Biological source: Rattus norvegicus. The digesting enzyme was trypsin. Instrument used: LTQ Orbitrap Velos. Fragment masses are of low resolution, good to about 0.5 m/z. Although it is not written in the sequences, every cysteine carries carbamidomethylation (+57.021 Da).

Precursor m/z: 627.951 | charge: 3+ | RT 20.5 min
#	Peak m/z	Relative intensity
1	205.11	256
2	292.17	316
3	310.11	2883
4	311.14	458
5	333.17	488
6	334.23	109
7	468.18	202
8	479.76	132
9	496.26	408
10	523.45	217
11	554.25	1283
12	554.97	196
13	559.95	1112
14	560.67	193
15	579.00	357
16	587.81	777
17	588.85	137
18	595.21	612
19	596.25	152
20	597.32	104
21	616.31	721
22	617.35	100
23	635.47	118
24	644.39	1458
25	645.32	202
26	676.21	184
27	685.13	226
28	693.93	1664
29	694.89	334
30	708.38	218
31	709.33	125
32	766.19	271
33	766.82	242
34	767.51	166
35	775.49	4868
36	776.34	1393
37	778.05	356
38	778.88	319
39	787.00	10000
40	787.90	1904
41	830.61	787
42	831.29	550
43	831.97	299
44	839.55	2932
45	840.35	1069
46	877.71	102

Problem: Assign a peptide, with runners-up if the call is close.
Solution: {"GFQYVLESDHHSGDYK": "high"}

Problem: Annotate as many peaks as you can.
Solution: b2 = 205.11; y2-H2O = 292.17; y2 = 310.11; b3 = 333.17; b4 = 496.26; y9(2+) = 523.45; y14-H2O(3+) or y14-NH3(3+) = 554.25; y14(3+) = 559.95; y10(2+) = 587.81; b5 = 595.21; b5 isotope = 596.25; y11(2+) = 644.39; y12(2+) = 693.93; b6 = 708.38; b6 isotope = 709.33; y13(2+) = 775.49; b14(2+) = 787.00; y14(2+) = 839.55